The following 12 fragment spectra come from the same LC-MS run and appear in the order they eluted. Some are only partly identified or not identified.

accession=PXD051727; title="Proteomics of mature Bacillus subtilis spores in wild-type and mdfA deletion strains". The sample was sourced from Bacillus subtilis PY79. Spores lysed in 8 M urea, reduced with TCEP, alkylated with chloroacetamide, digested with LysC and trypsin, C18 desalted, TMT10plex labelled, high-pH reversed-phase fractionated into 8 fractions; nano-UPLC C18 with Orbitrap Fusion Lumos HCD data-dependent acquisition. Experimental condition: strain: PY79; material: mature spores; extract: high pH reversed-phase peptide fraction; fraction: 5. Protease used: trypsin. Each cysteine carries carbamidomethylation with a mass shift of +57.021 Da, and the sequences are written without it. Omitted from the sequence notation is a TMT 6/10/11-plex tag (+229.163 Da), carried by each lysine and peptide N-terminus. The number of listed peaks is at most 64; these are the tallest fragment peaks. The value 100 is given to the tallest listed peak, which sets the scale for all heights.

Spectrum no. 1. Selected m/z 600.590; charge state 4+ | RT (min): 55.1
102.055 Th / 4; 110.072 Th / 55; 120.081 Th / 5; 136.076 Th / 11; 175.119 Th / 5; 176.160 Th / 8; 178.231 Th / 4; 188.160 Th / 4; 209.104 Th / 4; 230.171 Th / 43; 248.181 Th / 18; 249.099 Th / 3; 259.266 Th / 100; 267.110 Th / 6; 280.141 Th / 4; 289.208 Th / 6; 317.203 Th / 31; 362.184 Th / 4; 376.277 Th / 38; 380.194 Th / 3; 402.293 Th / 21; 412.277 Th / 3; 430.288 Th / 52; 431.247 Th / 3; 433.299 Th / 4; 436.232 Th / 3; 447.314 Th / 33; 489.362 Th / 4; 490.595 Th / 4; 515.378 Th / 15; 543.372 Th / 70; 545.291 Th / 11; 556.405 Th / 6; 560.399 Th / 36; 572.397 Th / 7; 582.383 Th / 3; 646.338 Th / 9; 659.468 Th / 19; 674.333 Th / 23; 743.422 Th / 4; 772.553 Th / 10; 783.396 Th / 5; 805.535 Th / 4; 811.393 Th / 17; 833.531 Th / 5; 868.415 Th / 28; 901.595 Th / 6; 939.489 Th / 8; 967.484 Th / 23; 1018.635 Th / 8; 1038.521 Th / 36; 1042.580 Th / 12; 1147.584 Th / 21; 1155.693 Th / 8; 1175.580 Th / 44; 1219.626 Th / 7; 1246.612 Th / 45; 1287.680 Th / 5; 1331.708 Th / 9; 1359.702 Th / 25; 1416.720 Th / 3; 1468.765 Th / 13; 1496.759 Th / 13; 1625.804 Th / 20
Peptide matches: {"SNNEHGVAHAIHELVLAK as its M+2 isotope": "99%"}
Theoretical neutral mass: 2396.3330 Da; Bonds covered: 17 of 17; Measured neutral mass: 2398.331 Da (M+2 peak); Residues whose order the peaks leave open: none
Ions assigned: imm. E at 102.06, imm. H at 110.07, AH internal at 209.10, cleaved tag at 230.17, EH-H2O internal at 249.10, EH internal at 267.11, AHA internal at 280.14, a1 at 289.21, b1 at 317.20, IHE-H2O internal at 362.18, y1 at 376.28, IHE internal at 380.19, y2-NH3 at 430.29, b2 at 431.25, y2 at 447.31, y3-NH3 at 543.37, b3 at 545.29, y3 at 560.40, a4 at 646.34, y4 at 659.47, b4 at 674.33, y5 at 772.55, a5 at 783.40, b5 at 811.39, b6 at 868.42, y6 at 901.60, a7 at 939.49, b7 at 967.48, b8 at 1038.52, a9 at 1147.58, b9 at 1175.58, b10 at 1246.61, a11 at 1331.71, b11 at 1359.70, a12 at 1468.77, b12 at 1496.76, b13 at 1625.80

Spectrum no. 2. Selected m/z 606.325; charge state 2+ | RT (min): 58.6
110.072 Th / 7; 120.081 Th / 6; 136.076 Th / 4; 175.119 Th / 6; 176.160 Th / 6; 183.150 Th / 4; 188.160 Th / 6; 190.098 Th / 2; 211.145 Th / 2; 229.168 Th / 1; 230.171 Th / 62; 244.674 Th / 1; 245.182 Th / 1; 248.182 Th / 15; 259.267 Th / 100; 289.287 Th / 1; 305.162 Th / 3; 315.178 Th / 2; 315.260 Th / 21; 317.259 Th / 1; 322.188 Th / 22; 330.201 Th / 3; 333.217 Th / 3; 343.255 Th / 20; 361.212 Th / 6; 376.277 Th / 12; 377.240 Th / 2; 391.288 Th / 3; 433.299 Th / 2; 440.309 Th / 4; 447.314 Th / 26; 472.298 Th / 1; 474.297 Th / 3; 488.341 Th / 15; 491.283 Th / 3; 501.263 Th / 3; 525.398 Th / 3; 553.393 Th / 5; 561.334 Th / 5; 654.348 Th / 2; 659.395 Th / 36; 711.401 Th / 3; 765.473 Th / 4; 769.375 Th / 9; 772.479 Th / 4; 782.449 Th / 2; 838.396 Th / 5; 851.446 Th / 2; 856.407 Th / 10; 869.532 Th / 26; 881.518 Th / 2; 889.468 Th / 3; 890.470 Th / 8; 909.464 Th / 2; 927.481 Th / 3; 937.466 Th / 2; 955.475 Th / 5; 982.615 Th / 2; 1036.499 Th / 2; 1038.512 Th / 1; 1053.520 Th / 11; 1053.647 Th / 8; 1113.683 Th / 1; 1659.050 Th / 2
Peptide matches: {"MISVNDFR as its M+1 isotope": "65%", "another sequence or form": "35%"}
Measured neutral mass: 1210.635 Da (M+1 peak)
Ions assigned: imm. F at 120.08, y1 at 175.12, cleaved tag at 230.17, y2-NH3 at 305.16, y2 at 322.19, a1 at 333.22, b1 at 361.21, b2 at 474.30, b3 at 561.33, b6 at 889.47, b6+i at 890.47

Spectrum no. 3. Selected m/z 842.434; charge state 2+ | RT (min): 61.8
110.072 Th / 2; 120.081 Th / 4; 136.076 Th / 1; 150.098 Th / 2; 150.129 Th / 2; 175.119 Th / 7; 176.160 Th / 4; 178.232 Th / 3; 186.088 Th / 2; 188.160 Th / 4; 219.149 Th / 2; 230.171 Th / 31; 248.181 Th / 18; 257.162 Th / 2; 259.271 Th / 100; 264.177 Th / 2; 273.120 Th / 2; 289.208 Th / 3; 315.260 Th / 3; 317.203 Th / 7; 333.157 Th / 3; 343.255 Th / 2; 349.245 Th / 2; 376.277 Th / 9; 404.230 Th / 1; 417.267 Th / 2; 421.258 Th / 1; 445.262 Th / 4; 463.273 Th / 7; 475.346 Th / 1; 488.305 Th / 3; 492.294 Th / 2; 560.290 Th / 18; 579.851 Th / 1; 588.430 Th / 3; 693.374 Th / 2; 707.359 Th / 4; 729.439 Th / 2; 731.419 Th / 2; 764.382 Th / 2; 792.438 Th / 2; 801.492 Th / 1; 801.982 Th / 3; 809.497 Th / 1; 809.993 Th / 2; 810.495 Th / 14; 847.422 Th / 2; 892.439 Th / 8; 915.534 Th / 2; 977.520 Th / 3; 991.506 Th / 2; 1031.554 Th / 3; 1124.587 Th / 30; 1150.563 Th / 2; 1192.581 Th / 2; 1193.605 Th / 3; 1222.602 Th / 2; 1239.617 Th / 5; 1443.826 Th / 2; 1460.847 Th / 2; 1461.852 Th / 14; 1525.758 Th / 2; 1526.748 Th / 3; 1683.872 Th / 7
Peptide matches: {"SQN[Deamidated]FGQVSNAFVR": "99%"}
Theoretical neutral mass: 1682.8579 Da; Bonds covered: 10 of 12; Measured neutral mass: 1682.853 Da; Residues whose order the peaks leave open: S8-N9, F11-V12
Ions assigned: imm. F at 120.08, y1 at 175.12, cleaved tag at 230.17, y2-NH3 at 257.16, SNA internal at 273.12, a1 at 289.21, b1 at 317.20, FGQ internal at 333.16, y3-NH3 at 404.23, a2 at 417.27, y3 at 421.26, b2 at 445.26, y4 at 492.29, b3 at 560.29, y6 at 693.37, b4 at 707.36, b5 at 764.38, y7 at 792.44, b6 at 892.44, y9 at 977.52, b7 at 991.51, y10 at 1124.59, b9 at 1192.58, y11 at 1239.62, p at 1683.87

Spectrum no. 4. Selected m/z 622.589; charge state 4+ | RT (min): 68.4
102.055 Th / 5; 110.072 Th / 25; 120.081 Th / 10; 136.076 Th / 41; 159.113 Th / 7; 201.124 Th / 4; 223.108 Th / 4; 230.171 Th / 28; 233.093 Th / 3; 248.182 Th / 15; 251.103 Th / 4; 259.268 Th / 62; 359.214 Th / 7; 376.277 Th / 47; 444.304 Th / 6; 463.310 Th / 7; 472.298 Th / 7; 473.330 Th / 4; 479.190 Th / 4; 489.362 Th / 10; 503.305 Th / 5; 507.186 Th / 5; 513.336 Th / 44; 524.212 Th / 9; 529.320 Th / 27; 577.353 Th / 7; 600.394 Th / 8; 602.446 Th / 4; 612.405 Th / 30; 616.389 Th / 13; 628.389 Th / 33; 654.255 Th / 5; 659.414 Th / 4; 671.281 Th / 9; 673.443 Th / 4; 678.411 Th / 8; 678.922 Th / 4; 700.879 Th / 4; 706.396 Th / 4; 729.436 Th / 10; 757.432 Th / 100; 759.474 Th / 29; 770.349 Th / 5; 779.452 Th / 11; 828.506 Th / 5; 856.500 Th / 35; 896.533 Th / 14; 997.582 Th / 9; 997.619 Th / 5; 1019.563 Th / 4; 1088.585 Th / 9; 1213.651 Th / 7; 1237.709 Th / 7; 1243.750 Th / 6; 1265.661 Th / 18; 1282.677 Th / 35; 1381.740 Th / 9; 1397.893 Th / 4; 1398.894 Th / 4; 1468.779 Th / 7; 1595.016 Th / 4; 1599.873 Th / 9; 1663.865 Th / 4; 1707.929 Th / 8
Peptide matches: {"ELGVEVYSVS[Dehydrated]TDTHFVHK": "65%", "ELGVEVYSVST[Dehydrated]DTHFVHK": "15%", "ELGVEVYS[Dehydrated]VSTDTHFVHK": "10%", "another sequence or form": "10%"}
Measured neutral mass: 2486.327 Da
Ions assigned (best match): imm. E at 102.06, imm. H at 110.07, imm. F at 120.08, imm. Y at 136.08, YS-CO internal at 223.11, cleaved tag at 230.17, YS-H2O internal at 233.09, YS internal at 251.10, b1 at 359.21, y1 at 376.28, a2 at 444.30, b2 at 472.30, y2 at 513.34, b3 at 529.32, a4 at 600.39, y3 at 612.41, b4 at 628.39, a5 at 729.44, b5 at 757.43, y4 at 759.47, a6 at 828.51, b6 at 856.50, y5 at 896.53, y6 at 997.58, b7 at 1019.56, b8-H2O at 1088.59, y8 at 1213.65, y9-NH3 at 1265.66, y9 at 1282.68, y10 at 1381.74, y11 at 1468.78

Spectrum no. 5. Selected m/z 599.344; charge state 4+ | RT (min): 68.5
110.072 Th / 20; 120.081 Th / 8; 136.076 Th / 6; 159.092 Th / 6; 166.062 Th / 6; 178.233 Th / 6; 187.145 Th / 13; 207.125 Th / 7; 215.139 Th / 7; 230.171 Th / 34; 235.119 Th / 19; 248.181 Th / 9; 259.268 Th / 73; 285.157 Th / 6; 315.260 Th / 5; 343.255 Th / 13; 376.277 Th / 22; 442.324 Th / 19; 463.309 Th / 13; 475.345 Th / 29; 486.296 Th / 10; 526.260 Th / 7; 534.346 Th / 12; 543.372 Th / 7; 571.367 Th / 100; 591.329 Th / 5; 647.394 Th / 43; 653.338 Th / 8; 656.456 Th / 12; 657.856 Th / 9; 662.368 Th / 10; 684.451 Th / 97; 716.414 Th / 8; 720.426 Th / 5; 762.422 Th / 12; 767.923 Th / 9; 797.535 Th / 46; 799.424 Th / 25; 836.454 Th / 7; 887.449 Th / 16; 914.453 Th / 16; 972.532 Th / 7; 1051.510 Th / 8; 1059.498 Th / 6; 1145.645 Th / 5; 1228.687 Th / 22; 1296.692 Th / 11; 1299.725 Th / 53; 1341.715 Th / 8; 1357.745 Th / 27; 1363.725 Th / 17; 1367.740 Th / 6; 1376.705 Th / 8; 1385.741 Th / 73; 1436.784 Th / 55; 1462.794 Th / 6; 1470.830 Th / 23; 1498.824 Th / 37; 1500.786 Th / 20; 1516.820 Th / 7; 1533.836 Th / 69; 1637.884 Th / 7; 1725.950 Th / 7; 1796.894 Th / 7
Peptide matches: {"LVELLPHAM[Oxidation]NLRN[Deamidated]GDVK": "98%"}
Theoretical neutral mass: 2393.3506 Da; Bonds covered: 12 of 16; Measured neutral mass: 2393.347 Da; Residues whose order the peaks leave open: A8-M9, N10-R12, G14-D15
Ions assigned: imm. H at 110.07, cleaved tag at 230.17, a1 at 315.26, b1 at 343.26, y1 at 376.28, b2 at 442.32, y2 at 475.35, a3 at 543.37, b3 at 571.37, y4 at 647.39, a4 at 656.46, b4 at 684.45, y5 at 762.42, b5 at 797.54, y12²⁺ at 799.42, y8 at 1145.65, y9-CH4SO at 1228.69, y10-CH4SO at 1299.73, y10 at 1363.73, y11-CH4SO at 1436.78, y11 at 1500.79, y12-CH4SO at 1533.84

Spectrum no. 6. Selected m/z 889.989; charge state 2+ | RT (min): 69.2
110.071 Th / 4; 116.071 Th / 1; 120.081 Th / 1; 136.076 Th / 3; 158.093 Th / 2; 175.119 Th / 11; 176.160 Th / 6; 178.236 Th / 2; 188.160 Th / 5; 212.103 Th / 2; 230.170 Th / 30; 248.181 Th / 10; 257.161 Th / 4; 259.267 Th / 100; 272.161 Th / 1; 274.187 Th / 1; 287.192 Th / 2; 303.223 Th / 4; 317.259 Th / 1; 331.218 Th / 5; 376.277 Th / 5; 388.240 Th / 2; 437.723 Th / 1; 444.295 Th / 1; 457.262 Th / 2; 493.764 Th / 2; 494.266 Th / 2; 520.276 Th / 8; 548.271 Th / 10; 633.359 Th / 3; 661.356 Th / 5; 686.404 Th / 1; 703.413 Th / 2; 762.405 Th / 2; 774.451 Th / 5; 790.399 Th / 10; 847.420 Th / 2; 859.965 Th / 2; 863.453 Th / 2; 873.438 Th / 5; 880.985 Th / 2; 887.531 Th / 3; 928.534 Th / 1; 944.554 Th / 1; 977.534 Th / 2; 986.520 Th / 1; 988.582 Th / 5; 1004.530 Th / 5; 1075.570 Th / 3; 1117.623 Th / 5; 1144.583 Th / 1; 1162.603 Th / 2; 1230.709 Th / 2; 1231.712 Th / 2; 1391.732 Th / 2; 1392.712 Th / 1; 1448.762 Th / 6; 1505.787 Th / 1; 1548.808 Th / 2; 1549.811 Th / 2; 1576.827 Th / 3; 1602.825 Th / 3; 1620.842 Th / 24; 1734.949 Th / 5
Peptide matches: {"TGCIETIASATGIVR as its M+1 isotope": "99%"}
Theoretical neutral mass: 1776.9607 Da; Bonds covered: 12 of 14; Measured neutral mass: 1777.963 Da (M+1 peak); Residues whose order the peaks leave open: A10-T11, G12-I13
Ions assigned: y1-NH3 at 158.09, y1 at 175.12, cleaved tag at 230.17, y2-NH3 at 257.16, IAS internal at 272.16, y2 at 274.19, a1 at 303.22, b1 at 331.22, b2 at 388.24, y4 at 444.30, a3 at 520.28, b3 at 548.27, a4 at 633.36, b4 at 661.36, y7 at 703.41, a5 at 762.41, y8 at 774.45, b5 at 790.40, b6-H2O at 873.44, y9 at 887.53, b7-H2O at 986.52, y10 at 988.58, b7 at 1004.53, b8 at 1075.57, y11 at 1117.62, b9-H2O at 1144.58, b9 at 1162.60, y12 at 1230.71, y12+i at 1231.71

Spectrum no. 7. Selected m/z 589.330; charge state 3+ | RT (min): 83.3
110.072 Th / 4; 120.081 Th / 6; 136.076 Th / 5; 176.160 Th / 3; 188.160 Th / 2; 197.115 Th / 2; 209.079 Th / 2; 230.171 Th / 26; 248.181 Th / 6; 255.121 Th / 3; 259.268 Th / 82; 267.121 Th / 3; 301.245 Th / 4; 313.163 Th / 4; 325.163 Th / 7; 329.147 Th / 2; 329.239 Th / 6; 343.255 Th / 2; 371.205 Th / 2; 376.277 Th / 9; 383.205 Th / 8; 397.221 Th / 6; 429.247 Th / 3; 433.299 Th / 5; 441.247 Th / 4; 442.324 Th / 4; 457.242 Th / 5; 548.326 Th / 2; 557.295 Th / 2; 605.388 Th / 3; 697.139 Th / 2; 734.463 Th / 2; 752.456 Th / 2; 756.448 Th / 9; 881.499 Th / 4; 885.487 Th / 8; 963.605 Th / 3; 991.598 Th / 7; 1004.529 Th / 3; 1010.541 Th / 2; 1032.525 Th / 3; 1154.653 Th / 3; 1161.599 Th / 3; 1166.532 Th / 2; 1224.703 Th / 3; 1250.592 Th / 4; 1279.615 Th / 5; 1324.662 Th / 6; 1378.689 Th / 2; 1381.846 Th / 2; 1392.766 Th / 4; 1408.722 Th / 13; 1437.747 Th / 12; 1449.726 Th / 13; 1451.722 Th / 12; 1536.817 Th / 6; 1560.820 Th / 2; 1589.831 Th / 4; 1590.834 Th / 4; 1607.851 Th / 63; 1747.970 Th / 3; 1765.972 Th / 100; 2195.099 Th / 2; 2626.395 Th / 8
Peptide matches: {"VIYFEEIASSK with a sodium ion in place of a proton (+21.982 Da) (unlocalised)": "40%", "another sequence or form": "60%"}
Measured neutral mass: 1764.968 Da
Ions assigned: imm. F at 120.08, imm. Y at 136.08, cleaved tag at 230.17, a1 at 301.25, b1 at 329.24, y1 at 376.28, b2 at 442.32, b3 at 605.39, y5 at 734.46, b4 at 752.46, b5 at 881.50, y6 at 885.49, a6 at 1004.53, b6 at 1032.53, y8 at 1161.60, y9 at 1324.66, y10 at 1437.75, p at 1765.97

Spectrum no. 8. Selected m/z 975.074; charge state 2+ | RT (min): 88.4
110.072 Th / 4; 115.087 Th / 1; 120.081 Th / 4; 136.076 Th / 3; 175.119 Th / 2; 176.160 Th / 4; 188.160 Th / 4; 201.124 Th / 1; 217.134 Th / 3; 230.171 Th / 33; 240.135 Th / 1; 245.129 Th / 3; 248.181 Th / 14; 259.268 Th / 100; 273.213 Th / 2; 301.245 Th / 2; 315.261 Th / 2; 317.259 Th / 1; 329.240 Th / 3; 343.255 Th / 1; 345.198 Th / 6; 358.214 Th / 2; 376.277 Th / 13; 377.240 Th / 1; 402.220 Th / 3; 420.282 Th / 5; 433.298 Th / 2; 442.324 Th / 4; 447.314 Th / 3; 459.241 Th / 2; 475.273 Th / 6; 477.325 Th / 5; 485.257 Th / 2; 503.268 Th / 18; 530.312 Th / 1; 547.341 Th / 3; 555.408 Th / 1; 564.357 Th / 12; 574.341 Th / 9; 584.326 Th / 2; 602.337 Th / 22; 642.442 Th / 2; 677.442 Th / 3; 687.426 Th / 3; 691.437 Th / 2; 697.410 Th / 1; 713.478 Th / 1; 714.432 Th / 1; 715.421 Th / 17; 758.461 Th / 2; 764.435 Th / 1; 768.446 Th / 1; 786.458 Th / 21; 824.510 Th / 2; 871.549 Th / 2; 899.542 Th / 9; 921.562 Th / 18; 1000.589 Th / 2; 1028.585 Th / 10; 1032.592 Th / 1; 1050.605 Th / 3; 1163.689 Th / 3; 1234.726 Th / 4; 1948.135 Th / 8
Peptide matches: {"N[Deamidated]GTVIALEPFISTK": "99%"}
Theoretical neutral mass: 1948.1287 Da; Bonds covered: 13 of 13; Measured neutral mass: 1948.133 Da; Residues whose order the peaks leave open: none
Ions assigned: imm. F at 120.08, TV internal at 201.12, PF-CO internal at 217.13, cleaved tag at 230.17, PF internal at 245.13, b1 at 345.20, PFI internal at 358.21, y1 at 376.28, b2 at 402.22, a3 at 475.27, y2 at 477.33, b3-H2O at 485.26, b3 at 503.27, y3 at 564.36, a4 at 574.34, b4-H2O at 584.33, b4 at 602.34, y4 at 677.44, a5 at 687.43, b5-H2O at 697.41, b5 at 715.42, a6 at 758.46, b6-H2O at 768.45, b6 at 786.46, y5 at 824.51, a7 at 871.55, b7 at 899.54, y6 at 921.56, a8 at 1000.59, b8 at 1028.59, y7-H2O at 1032.59, y7 at 1050.61, y8 at 1163.69, y9 at 1234.73

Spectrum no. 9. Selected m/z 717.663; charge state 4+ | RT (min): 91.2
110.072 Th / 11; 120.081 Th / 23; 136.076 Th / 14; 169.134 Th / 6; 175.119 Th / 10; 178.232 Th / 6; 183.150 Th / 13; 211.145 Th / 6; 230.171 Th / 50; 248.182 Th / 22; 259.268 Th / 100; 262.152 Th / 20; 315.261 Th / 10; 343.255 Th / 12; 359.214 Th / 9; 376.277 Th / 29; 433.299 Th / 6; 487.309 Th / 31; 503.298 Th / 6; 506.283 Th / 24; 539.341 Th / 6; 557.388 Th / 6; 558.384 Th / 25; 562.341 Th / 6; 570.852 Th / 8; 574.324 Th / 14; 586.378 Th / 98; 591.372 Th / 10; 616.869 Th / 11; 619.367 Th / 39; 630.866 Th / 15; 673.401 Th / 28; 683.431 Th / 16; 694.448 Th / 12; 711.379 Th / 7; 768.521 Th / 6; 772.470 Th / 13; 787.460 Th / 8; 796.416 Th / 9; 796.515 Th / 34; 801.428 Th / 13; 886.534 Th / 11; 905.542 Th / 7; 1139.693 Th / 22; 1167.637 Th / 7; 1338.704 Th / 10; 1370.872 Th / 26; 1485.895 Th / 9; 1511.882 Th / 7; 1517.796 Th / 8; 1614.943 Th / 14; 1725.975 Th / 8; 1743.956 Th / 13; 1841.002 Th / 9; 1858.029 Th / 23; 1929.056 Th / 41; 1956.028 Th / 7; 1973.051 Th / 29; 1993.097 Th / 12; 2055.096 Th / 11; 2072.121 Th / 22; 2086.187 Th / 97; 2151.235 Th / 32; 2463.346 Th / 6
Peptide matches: {"ISGVPIVN[Deamidated]NEEDQKLVGIITNR": "75%", "ISGVPIVNN[Deamidated]EEDQKLVGIITNR": "15%", "ISGVPIVNNEEDQKLVGIITNR as its M+1 isotope": "5%"}
Measured neutral mass: 2866.623 Da
Ions assigned (best match): y1 at 175.12, cleaved tag at 230.17, a1 at 315.26, b1 at 343.26, b3 at 487.31, y4 at 503.30, a4 at 558.38, b4 at 586.38, y6 at 673.40, b5 at 683.43, a6 at 768.52, y7 at 772.47, b6 at 796.52, y10 at 1370.87, y11 at 1485.90, y12 at 1614.94, y13-H2O at 1725.98, y14-NH3 at 1841.00, y14 at 1858.03, y15-NH3 at 1956.03, y15 at 1973.05, y16-NH3 at 2055.10, y16 at 2072.12

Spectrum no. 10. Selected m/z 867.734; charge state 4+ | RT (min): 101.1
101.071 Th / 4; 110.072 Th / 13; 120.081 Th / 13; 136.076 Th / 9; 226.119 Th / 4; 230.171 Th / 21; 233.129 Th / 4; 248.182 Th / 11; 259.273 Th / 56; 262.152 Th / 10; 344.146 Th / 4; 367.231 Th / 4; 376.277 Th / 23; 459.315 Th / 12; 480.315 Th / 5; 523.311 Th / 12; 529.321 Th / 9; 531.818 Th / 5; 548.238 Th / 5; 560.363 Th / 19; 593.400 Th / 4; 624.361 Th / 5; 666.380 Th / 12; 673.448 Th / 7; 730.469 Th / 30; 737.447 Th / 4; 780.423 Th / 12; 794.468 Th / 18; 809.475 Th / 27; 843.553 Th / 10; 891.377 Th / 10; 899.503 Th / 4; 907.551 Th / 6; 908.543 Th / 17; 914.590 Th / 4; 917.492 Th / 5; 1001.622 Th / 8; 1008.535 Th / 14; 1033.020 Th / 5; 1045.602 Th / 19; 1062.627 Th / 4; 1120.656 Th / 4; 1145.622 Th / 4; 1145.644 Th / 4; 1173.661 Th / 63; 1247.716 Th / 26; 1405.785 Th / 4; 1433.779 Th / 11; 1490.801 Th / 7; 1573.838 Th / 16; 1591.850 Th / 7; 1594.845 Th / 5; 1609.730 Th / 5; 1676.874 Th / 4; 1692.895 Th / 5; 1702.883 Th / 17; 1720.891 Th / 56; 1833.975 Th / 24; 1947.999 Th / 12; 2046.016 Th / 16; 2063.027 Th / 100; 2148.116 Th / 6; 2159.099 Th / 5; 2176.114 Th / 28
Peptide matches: {"HLLTDVHQPYGTEINDILLSALGLTM[Oxidation]K as its M+1 isotope": "98%"}
Theoretical neutral mass: 3465.8947 Da; Bonds covered: 19 of 26; Measured neutral mass: 3466.907 Da (M+1 peak); Residues whose order the peaks leave open: T4-D5, P9-Y10, N15-I17, L18-A21
Ions assigned: imm. Q at 101.07, imm. H at 110.07, imm. Y at 136.08, QP internal at 226.12, cleaved tag at 230.17, b1 at 367.23, y1 at 376.28, y2-CH4SO at 459.32, b2 at 480.32, y2 at 523.31, PYGTE internal at 548.24, y3-CH4SO at 560.36, b3 at 593.40, y3 at 624.36, y4-CH4SO at 673.45, y5-CH4SO at 730.47, y4 at 737.45, y5 at 794.47, b5 at 809.48, y6-CH4SO at 843.55, y6 at 907.55, b6 at 908.54, y7-CH4SO at 914.59, b14²⁺ at 917.49, y8-CH4SO at 1001.62, b7 at 1045.60, b8 at 1173.66, a10 at 1405.79, b10 at 1433.78, b11 at 1490.80, b12-H2O at 1573.84, b12 at 1591.85, a13 at 1692.90, b13-H2O at 1702.88, b13 at 1720.89, b14 at 1833.98, b16-NH3 at 2046.02, b17-NH3 at 2159.10, b17 at 2176.11

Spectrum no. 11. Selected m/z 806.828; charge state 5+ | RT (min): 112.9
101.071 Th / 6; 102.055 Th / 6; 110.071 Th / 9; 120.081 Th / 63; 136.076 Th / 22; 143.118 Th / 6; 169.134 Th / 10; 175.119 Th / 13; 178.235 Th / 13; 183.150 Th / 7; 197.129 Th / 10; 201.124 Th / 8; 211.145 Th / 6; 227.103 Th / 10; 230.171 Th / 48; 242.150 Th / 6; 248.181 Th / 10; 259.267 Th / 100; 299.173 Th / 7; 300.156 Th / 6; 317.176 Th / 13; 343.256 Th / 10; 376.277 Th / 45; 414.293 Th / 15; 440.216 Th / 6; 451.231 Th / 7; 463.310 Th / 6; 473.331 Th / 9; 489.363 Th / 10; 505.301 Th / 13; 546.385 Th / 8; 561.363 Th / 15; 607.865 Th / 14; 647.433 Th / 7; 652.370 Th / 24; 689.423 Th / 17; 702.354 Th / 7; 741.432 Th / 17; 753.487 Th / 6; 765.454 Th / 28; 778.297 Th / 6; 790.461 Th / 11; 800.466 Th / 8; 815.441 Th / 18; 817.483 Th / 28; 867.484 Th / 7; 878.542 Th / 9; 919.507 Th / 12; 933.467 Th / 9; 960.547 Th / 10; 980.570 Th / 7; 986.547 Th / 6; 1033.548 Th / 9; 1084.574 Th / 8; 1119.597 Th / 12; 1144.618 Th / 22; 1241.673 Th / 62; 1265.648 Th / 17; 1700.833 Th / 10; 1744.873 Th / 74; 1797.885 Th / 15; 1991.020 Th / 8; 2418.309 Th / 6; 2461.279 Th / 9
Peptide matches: {"LAFQQFGEDIAGVIVEPVAGN[Deamidated]M[Oxidation]GVVPPQEGFLQGLR as its M+1 isotope": "45%", "LAFQQFGEDIAGVIVEPVAGNM[Oxidation]GVVPPQEGFLQGLR as its M+2 isotope": "45%"}
Measured neutral mass: 4029.104 Da (M+1 peak)
Ions assigned (best match): imm. Q at 101.07, imm. E at 102.06, imm. F at 120.08, y1 at 175.12, cleaved tag at 230.17, IAG internal at 242.15, LQG internal at 299.17, DIA internal at 300.16, b1 at 343.26, b2 at 414.29, PVAGN[Deamidated] internal at 440.22, b3 at 561.36, b4 at 689.42, y7 at 790.46, b5 at 817.48, y8 at 919.51, y10 at 1144.62, y11 at 1241.67, b9 at 1265.65

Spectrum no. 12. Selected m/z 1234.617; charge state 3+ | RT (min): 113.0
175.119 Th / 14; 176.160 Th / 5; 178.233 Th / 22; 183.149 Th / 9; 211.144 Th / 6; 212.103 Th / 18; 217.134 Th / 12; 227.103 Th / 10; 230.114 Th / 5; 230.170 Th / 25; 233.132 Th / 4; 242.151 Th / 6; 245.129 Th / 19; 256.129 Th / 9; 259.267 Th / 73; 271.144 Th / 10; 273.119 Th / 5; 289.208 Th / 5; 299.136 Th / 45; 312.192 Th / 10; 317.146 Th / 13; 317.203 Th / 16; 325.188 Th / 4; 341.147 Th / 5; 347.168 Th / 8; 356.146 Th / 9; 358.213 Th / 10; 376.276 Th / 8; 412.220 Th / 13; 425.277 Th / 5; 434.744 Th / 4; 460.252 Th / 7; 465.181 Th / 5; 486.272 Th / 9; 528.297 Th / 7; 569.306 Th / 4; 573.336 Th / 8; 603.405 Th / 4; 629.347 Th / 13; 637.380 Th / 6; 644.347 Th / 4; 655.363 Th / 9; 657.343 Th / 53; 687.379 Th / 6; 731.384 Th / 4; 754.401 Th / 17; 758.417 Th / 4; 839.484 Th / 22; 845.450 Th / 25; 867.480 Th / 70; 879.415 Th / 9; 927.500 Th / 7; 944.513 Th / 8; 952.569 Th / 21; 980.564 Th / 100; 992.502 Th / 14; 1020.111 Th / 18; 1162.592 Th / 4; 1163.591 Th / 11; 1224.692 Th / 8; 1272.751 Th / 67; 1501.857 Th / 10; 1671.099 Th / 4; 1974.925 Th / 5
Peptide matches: {"SPNEPLLPFLQM[Oxidation]IAGGN[Deamidated]GYYESMVSANLLGDR as its M+2 isotope": "75%", "SPNEPLLPFLQM[Oxidation]IAGGNGYYESMVSANLLGDR as its M+3 isotope": "10%", "another sequence or form": "15%"}
Measured neutral mass: 3700.829 Da (M+2 peak)
Ions assigned (best match): y1 at 175.12, cleaved tag at 230.17, IAG internal at 242.15, y2-NH3 at 273.12, a1 at 289.21, b1 at 317.20, PNE internal at 341.15, y3 at 347.17, LPF internal at 358.21, y4 at 460.25, PFLQ internal at 486.27, b3 at 528.30, y5 at 573.34, a4 at 629.35, b4 at 657.34, y6 at 687.38, b5 at 754.40, y7 at 758.42, a6 at 839.48, y8 at 845.45, b6 at 867.48, y9-NH3 at 927.50, y9 at 944.51, a7 at 952.57, b7 at 980.56, y11 at 1162.59, y11+i at 1163.59, b9 at 1224.69